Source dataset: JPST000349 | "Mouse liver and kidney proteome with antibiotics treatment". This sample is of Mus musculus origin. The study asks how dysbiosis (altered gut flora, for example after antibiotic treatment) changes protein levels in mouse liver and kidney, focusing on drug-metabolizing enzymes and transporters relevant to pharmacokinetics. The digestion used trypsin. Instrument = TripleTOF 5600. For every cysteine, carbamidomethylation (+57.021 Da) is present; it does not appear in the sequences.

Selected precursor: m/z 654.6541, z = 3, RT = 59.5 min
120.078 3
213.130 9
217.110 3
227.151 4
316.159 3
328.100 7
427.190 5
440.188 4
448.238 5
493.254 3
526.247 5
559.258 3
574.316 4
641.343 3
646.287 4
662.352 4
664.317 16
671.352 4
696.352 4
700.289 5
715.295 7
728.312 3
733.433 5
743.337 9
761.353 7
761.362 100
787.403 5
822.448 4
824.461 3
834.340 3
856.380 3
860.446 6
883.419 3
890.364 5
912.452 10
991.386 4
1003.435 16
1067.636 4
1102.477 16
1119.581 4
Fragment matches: 120.078 = Imm-F, 427.190 = int(PDDV), 448.238 = y3, 559.258 = y4-H2O, 646.287 = y5-H2O, 664.317 = y5, 743.337 = y6-H2O, 761.362 = y6, 860.446 = y7, 1003.435 = b9
Peptide call: VLFPDDVGCVVPSECLR
Certainty: strong, 90%
Other possibilities: none found
Modifications: only the fixed ones
Molecular formula: C85H136N22O27S2
Calculated mass: 1960.9387 Da
Bonds covered: 5 of 16
Source protein: Sodium/mannose cotransporter SLC5A10 (Slc5a10, Q5SWY8)
Residues: 324-340
Taxon: Mus musculus
Order taken from the database: V1-C9, S13-E14, C15-R17